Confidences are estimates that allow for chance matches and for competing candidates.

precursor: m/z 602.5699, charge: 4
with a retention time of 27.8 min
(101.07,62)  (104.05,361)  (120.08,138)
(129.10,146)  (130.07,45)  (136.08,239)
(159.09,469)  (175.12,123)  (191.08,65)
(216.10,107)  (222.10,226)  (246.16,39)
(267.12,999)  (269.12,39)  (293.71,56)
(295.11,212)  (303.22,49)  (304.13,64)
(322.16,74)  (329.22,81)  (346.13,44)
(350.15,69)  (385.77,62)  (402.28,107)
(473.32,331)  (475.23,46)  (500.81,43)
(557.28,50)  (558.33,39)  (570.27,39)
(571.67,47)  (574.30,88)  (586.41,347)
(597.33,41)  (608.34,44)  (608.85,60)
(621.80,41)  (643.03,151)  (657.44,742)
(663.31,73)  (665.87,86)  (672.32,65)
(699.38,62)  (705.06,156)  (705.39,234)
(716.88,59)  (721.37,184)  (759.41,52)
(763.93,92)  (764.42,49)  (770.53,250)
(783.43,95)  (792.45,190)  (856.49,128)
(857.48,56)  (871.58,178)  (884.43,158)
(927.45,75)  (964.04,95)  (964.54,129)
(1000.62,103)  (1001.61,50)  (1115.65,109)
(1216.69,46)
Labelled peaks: 175.12 = y1 +R, 303.22 = y2 +K, 402.28 = y3 +V, 473.32 = y4 +A, 586.41 = y5 +L, 293.71 = y5++, 657.44 = y6 +A, 329.22 = y6++, 770.53 = y7 +I, 385.77 = y7++, 871.58 = y8 +T, 1000.62 = y9 +E, 500.81 = y9++, 1115.65 = y10 +N[Deamidated], 558.33 = y10++, 1216.69 = y11 +T, 608.85 = y11++, 665.87 = y12++ +N, 763.93 = y14++ +PV, 792.45 = y15++ +G, 856.49 = y16++ +K, 964.04 = y18++ +SQ, 643.03 = y18+++, 705.06 = y19+++ +W, 759.41 = y20+++ +Y, 295.11 = b2 +MY, 267.12 = a2, 216.10 = int. SQ, 322.16 = int. YW-CO, 346.13 = int. TN[Deamidated]E, 350.15 = int. YW, 101.07 = immonium Q, 104.05 = immonium M, 136.08 = immonium Y, 159.09 = immonium W, 705.39 = y19+++ isotope
Matches:
#1 MYWSQKGPVNTN[Deamidated]ETIALAVKR, firm, 99%
Modified residues: deamidation on N12
Molecular formula: C107H171N29O32S
Theoretical neutral mass: 2406.2366 Da
Error: +5.8 ppm
Backbone bonds with an ion: 18 of 20
Observed mass: 2406.250 Da

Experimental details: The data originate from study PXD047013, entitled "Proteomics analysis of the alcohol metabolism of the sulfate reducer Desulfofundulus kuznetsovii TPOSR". Species sampled: Desulfofundulus sp. TPOSR. Recorded for this sample: strain: TPOSR (DSM 110707); genome: GCF_011393055.1; material: cells; treatment: lactate (20 mM) as electron donor; time: mid-exponential phase. The peptides come from proteins digested with trypsin. Spectra from Orbitrap Exploris 480, fragmentation method HCD.